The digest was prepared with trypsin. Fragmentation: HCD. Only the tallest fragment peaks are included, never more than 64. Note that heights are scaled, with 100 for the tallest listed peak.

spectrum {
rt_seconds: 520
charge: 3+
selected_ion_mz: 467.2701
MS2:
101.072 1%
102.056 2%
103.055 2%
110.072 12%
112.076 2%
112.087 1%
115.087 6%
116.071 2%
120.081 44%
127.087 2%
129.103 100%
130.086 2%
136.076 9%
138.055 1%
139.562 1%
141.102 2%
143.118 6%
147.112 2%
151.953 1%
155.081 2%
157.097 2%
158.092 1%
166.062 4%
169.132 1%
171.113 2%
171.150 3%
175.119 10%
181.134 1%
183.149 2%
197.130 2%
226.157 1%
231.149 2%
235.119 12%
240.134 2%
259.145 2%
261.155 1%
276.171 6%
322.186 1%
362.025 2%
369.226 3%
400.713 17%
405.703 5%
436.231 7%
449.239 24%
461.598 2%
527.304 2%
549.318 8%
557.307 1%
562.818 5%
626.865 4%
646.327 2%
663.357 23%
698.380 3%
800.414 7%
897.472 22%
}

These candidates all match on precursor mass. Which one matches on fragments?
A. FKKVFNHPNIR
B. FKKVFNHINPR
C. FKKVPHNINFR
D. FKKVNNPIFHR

C, FKKVPHNINFR. b and y ions matched to peaks: 6 for A, 6 for B, 13 for C and 6 for D.

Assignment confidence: secure
Peaks accounted for: 110.072 -> immonium H, 112.087 -> immonium R-NH3, 120.081 -> immonium F, 158.092 -> y1-NH3, 169.132 -> int VP-CO, 175.119 -> y1, 197.130 -> int VP, 235.119 -> int PH, 259.145 -> b2-NH3, 276.171 -> b2, 322.186 -> y2, 369.226 -> b6++, 400.713 -> y6++, 436.231 -> y3, 449.239 -> y7++, 461.598 -> precursor-NH3+++, 549.318 -> y4, 562.818 -> y9++, 626.865 -> y10++, 646.327 -> y5-NH3, 663.357 -> y5, 800.414 -> y6, 897.472 -> y7